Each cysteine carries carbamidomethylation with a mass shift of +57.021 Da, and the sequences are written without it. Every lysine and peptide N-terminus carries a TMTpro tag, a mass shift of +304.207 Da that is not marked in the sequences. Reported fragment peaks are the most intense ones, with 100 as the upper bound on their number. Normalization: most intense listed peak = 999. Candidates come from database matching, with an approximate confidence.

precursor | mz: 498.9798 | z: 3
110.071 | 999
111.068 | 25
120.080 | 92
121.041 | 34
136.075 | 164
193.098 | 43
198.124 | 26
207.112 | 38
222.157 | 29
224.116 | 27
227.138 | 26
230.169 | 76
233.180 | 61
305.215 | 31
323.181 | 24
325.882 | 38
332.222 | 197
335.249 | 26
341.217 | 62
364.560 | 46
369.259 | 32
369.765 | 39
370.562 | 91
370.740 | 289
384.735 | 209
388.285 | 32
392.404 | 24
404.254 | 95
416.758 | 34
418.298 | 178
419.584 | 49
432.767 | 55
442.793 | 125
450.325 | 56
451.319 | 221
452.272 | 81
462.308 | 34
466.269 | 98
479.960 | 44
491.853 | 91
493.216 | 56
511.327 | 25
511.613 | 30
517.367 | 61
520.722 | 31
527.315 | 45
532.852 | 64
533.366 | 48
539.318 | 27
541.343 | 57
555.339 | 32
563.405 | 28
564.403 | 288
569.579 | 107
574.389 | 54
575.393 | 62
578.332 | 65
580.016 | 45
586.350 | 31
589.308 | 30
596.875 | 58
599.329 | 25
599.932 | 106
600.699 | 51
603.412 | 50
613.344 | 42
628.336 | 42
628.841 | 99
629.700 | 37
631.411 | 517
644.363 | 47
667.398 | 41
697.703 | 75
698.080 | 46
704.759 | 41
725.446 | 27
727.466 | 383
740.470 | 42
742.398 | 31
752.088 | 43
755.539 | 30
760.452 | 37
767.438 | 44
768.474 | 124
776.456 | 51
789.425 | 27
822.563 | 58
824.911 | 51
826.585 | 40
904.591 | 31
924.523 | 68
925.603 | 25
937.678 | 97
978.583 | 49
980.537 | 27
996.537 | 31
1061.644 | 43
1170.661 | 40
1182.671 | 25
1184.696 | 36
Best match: IVGGHYLK
Match confidence: 0.99
Monoisotopic mass: 1493.9215 Da | Error: -2.6 ppm | Share of listed intensity explained: 45% | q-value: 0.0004 | Protein match: Ras GTPase-activating protein 2 (RASA2, Q15283) | Species: Homo sapiens | Observed mass: 1493.918 Da | Order not shown by the fragments: none
Peak labels:
110.071,imm(H)
631.411,b4
727.466,y3
564.403,y2
451.319,y1
384.735,b5^2
418.298,b1
136.075,imm(Y)
768.474,b5
466.269,b6^2
517.367,b2
432.767,y4^2
574.389,b3
603.412,a4
740.470,a5
305.215,intact tag
539.318,y7^2

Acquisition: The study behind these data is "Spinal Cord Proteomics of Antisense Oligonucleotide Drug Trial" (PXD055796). Taxonomy: Homo sapiens. Sample details: run type: fraction series; material: spinal cord tissue; extract: high-pH reversed-phase peptide fraction; fraction: 28. Cleaved with trypsin. Tandem mass spectra were obtained on Orbitrap Astral by means of HCD fragmentation.